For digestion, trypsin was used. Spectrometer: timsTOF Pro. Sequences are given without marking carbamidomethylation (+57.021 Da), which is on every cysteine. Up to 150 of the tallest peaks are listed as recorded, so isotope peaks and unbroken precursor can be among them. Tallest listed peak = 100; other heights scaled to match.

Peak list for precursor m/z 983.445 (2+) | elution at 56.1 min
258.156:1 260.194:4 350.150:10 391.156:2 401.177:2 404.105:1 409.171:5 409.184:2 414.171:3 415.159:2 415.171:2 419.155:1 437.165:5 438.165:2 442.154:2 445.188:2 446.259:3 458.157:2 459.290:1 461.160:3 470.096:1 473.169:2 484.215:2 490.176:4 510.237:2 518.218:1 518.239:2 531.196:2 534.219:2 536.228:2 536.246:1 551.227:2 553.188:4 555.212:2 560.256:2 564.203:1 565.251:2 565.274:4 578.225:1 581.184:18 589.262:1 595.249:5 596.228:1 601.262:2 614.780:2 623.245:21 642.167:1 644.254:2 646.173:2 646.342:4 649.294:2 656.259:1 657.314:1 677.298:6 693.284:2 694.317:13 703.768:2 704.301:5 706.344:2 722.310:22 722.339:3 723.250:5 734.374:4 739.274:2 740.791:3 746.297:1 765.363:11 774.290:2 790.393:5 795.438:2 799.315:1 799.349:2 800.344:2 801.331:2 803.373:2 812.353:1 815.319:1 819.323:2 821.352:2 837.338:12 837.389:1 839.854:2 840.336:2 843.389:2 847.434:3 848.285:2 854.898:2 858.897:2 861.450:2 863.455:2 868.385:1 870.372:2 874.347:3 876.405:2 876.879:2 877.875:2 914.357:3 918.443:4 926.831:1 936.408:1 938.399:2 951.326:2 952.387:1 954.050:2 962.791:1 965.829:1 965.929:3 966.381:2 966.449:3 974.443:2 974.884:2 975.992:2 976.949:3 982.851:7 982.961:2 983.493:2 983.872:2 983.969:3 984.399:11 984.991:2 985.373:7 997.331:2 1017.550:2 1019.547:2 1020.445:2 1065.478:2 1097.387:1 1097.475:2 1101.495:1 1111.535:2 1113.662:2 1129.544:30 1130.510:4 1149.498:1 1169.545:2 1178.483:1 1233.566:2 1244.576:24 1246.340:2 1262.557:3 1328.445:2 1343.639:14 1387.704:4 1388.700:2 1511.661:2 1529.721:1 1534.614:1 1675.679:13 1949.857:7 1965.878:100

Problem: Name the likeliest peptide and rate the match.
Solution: SGEYWVDPNQGSAEDAIK, very strong, 99%

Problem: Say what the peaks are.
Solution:
260.194,y2
446.259,y4
646.342,y6
790.393,y8
918.443,y9
1129.544,y11
565.274,y11^2
1244.576,y12
1343.639,y13
1529.721,y14
765.363,y14^2
437.165,b4
623.245,b5
722.310,b6
837.338,b7
1111.535,y11-H2O
419.155,b4-H2O
704.301,b6-H2O
819.323,b7-H2O
409.171,a4
595.249,a5
694.317,a6
974.443,p-H2O^2
1965.878,p
401.177,internal WVD
484.215,internal PNQGS
438.165,b4 M+1

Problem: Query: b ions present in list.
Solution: b4, b5, b6 and b7.

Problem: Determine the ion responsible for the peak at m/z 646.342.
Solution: At m/z 646.342: y6, corresponding to the last 6 residues (AEDAIK), charge 1+.

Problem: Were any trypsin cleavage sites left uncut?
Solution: No.

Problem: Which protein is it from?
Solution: Collagen alpha-2(V) chain-like (LOC113108336, A0A6P6Q0U7, Carassius auratus), residues 1304 to 1321; the same sequence is also encoded elsewhere (other genes: 27).